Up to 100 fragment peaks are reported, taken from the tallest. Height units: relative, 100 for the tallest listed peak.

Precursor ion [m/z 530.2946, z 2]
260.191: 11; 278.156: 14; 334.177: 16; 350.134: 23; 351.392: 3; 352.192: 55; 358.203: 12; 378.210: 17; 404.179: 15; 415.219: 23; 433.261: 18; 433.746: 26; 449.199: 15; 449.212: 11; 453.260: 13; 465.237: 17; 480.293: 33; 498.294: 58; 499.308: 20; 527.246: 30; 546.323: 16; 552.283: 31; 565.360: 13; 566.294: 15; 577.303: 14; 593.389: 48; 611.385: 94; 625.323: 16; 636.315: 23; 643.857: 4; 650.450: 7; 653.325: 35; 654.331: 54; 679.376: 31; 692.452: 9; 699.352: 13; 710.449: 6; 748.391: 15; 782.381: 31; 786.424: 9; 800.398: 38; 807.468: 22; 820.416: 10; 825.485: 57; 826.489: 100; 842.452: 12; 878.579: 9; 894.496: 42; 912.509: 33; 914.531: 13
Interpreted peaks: {"498.294": "y4", "611.385": "y5 +L", "710.449": "y6 +V", "825.485": "y7 +D", "912.509": "y8 +S", "350.134": "b3 +FSD", "449.199": "b4 +V", "699.352": "b6 +LH", "800.398": "b7 +T", "480.293": "y4-18", "692.452": "y6-18", "807.468": "y7-18", "894.496": "y8-18", "782.381": "b7-18", "415.219": "internal SDVL"}
Rank 1: FSDVLHTIK 99%
PTMs: none
Molecular formula: C49H78N12O14
Calculated monoisotopic mass: 1058.5760 Da
Precursor mass error: -1.3 ppm
Protein: 1-phosphatidylinositol 4,5-bisphosphate phosphodiesterase gamma-1 (PLCG1, P19174)
Location: 390-398
Organism: Homo sapiens

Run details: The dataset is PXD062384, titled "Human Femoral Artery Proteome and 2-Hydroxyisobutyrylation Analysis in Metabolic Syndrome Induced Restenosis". Sample origin: Homo sapiens. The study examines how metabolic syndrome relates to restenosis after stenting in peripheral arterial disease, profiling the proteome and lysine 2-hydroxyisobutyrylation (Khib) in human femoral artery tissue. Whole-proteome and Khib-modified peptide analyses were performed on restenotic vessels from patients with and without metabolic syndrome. Tissue ground in liquid nitrogen, lysed in Triton X-100 buffer with protease inhibitors, acetone precipitated, trypsin digested, reduced and alkylated, desalted on Strata X SPE; Khib peptide enrichment for the modification analysis; timsTOF Pro LC-MS/MS. Digestion of the proteins employed trypsin. Spectra were acquired on timsTOF Pro. Processing: isotope clusters collapsed and converted to charge 1; other peaks left as measured.